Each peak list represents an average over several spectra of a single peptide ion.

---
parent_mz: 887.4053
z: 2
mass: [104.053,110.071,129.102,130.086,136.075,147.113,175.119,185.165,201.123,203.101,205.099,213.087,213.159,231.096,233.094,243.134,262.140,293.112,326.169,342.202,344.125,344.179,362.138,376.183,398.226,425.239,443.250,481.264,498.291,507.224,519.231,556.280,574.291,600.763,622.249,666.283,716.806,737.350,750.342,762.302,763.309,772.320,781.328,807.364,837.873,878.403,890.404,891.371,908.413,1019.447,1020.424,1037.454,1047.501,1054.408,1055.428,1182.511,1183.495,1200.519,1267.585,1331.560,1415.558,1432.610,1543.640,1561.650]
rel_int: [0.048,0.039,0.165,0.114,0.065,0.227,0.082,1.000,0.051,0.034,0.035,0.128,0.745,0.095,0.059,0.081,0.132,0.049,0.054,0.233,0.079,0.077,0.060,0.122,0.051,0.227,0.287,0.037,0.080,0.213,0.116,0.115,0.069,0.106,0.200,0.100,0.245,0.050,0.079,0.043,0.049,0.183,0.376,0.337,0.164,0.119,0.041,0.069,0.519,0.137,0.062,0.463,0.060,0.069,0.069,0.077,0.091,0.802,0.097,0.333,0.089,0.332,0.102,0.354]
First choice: VIETMYETGKDMNDK (high)
Molecular formula: C74H120N18O28S2; Theoretical neutral mass: 1772.7961 Da; Explained intensity: 93%; Source protein: L-serine dehydratase TdcG (tdcG, P42630); Stretches of unproven order: none
Ions assigned: 147.113 -> y1, 262.140 -> y2, 376.183 -> y3, 507.224 -> y4, 622.249 -> y5, 750.342 -> y6, 807.364 -> y7, 908.413 -> y8, 1037.454 -> y9, 519.231 -> y9^2, 1200.519 -> y10, 600.763 -> y10^2, 1331.560 -> y11, 666.283 -> y11^2, 1432.610 -> y12, 716.806 -> y12^2, 1561.650 -> y13, 781.328 -> y13^2, 837.873 -> y14^2, 213.159 -> b2, 342.202 -> b3, 443.250 -> b4, 574.291 -> b5, 737.350 -> b6, 1267.585 -> b11, 129.102 -> y1-18, 130.086 -> y1-17, 890.404 -> y8-18, 1019.447 -> y9-18, 1020.424 -> y9-17, 1182.511 -> y10-18, 1183.495 -> y10-17, 1543.640 -> y13-18, 772.320 -> y13-18^2, 425.239 -> b4-18, 556.280 -> b5-18, 185.165 -> a2, 878.403 -> parent-18^2, 203.101 -> ET-28 internal, 205.099 -> TM-28 internal, 213.087 -> ET-18 internal, 231.096 -> ET internal, 233.094 -> TM internal, 243.134 -> IE internal, 293.112 -> YE internal, 326.169 -> IET-18 internal, 344.125 -> ETM-18 internal, 344.179 -> IET internal, 362.138 -> ETM internal, 104.053 -> Imm-M, 136.075 -> Imm-Y

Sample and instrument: The sample material stems from Escherichia coli. Fragmentation used: HCD.